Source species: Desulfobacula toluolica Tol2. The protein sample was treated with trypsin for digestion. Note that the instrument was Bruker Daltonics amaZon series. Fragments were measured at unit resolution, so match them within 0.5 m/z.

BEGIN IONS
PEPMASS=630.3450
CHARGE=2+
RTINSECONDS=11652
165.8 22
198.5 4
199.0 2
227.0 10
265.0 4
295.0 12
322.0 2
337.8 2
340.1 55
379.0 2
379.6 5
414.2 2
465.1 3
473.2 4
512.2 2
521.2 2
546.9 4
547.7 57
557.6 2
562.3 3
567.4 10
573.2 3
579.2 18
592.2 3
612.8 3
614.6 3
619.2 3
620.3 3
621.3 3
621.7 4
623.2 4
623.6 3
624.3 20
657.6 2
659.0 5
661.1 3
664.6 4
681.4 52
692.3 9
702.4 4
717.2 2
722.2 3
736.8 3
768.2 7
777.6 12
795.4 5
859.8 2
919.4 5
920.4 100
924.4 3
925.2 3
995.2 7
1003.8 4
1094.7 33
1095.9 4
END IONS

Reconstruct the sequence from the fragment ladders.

Precursor (2+) at m/z 630.3450: neutral mass 1258.675 Da.

Take water plus a proton (19.018) as the start and read the y series from the C-terminus:
y1 165.8: +146.8 = F
y2 265.0: +99.2 = V
y4 465.1: +200.1 = perhaps A + E, or C + P, or L/I + S, or T + V (order unknown)
y5 579.2: +114.1 = N
y6 692.3: +113.1 = L/I
y8 920.4: +228.1 = perhaps D + L/I, or E + V, or M + P, or N + N (order unknown)
Delta (MH+ - last y): 339.3 = a gap, not read here

b series, reading in from the N-terminus, initial value a proton (1.007):
b2 227.0: +226.0 = perhaps E + P, or L/I + L/I (order unknown)
b3 340.1: +113.1 = L/I
b ion 681.4: +341.3 = a gap, not read here
b ion 795.4: +114.0 = N
b ion 924.4: +129.0 = E
b ion 1094.7: +170.3 = perhaps A + V, or G + L/I (order unknown)
From the last b ion to the whole peptide (MH+, less water): 147.0 = F

Between the cleavages of b 924.4 and y 265.0, by the precursor mass: 71.3 = A

Combined: (226.0 Da)L(228.1 Da)LNEAVF. These steps give only the mass of each gap. Read L as L or I.

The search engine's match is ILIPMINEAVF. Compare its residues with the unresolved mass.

226.0 = IL (calculated 226.168)
228.1 = PM (calculated 228.093)
Its calculated mass is 1258.700 Da, and the precursor gives 1258.675.

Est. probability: 99%
Ions assigned:
920.4  y8
340.1  b3
681.4  b6
1094.7  b10
165.8  y1
579.2  y5
777.6  b7-H2O
227.0  b2
692.3  y6
795.4  b7
265.0  y2
621.3  p-H2O²⁺
465.1  y4
924.4  b8
562.3  y5-NH3
199.0  a2